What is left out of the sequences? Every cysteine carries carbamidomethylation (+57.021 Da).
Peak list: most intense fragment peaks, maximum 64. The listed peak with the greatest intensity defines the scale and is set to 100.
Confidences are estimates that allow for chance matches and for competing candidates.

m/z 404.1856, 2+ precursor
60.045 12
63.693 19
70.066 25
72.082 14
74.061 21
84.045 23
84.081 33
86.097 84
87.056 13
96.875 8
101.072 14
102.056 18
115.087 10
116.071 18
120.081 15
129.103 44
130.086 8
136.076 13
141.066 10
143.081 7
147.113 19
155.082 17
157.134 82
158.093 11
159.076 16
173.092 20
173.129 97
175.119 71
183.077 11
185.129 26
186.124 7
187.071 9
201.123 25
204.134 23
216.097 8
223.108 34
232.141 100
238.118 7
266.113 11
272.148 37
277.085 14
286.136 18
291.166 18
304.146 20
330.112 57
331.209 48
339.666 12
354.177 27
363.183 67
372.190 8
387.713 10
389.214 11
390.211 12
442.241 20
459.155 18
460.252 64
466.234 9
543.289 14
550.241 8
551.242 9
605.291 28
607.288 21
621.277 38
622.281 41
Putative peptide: EAM[Oxidation]EVGR
Posterior probability: 99%
PTMs: oxidation on M3 | Calculated monoisotopic mass: 806.3593 Da | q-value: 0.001 | Neutral mass: 806.357 Da
Ions assigned: imm(V) (72.082), imm(E-H2O) (84.045), a1 (102.056), y1-NH3 (158.093), a2 (173.092), y1 (175.119), b2-H2O (183.077), y2 (232.141), y5-CH4SO++ (272.148), y5++ (304.146), b3-H2O (330.112), y3 (331.209), y6++ (339.666), precursor-CH4SO++ (372.190), y4-H2O (442.241), b4-H2O (459.155), y4 (460.252), y5-CH4SO (543.289), y5 (607.288)

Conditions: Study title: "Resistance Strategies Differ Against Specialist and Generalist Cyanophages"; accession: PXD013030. The sample: organism: Synechococcus; treatment: cyanophage infection. Proteins were digested with trypsin. Fragmentation was carried out by HCD, with Q Exactive as the instrument.